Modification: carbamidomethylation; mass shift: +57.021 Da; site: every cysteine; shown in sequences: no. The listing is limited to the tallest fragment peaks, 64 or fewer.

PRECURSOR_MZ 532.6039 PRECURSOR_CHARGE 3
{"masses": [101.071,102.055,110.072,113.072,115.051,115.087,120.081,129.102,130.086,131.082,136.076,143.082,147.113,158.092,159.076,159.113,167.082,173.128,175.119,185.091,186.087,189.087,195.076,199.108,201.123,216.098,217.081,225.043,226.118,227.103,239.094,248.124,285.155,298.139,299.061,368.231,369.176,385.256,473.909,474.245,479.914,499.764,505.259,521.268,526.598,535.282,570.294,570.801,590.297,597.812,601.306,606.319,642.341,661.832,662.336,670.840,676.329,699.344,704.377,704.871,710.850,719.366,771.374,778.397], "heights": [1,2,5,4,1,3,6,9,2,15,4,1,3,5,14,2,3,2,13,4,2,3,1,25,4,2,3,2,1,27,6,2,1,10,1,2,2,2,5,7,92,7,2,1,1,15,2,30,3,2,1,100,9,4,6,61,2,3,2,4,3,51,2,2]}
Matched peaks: 175.12: y1 | 385.26: y3 | 642.34: y5 | 499.76: y8^2 | 535.28: y9^2 | 570.80: y10^2 | 606.32: y11^2 | 670.84: y12^2 | 719.37: y13^2 | 479.91: y13^3 | 159.08: b2 | 158.09: y1-NH3 | 368.23: y3-NH3 | 661.83: y12-H2O^2 | 710.85: y13-NH3^2 | 131.08: a2 | 526.60: p-H2O^3 | 115.09: int. AA-CO | 143.08: int. AA | 167.08: int. SP-H2O | 185.09: int. SP | 199.11: int. PE-CO | 227.10: int. PE | 285.16: int. AAAA | 298.14: int. PEA | 369.18: int. PEAA | 102.06: imm. E | 662.34: y12-H2O^2 isotope
Call: ASPEAAAAREPCPLR
P(correct): 0.99
Monoisotopic mass: 1594.7886 Da
Share of listed intensity explained: 83%
Cleavages seen: 9 of 14
Source protein: Protein KRBA1 (KRBA1, A5PL33)
Precursor neutral mass: 1594.790 Da

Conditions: organism=Homo sapiens. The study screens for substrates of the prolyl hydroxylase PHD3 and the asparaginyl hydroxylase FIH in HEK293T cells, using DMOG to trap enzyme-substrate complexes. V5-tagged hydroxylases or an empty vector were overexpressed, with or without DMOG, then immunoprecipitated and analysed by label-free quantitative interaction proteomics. The sample: strain: HEK293T; medium: DMEM with 10% fetal calf serum and 2 mM glutamine; method: Q Exactive, HCD, label-free. The peptides come from proteins digested with trypsin. MS2 fragmentation method: HCD.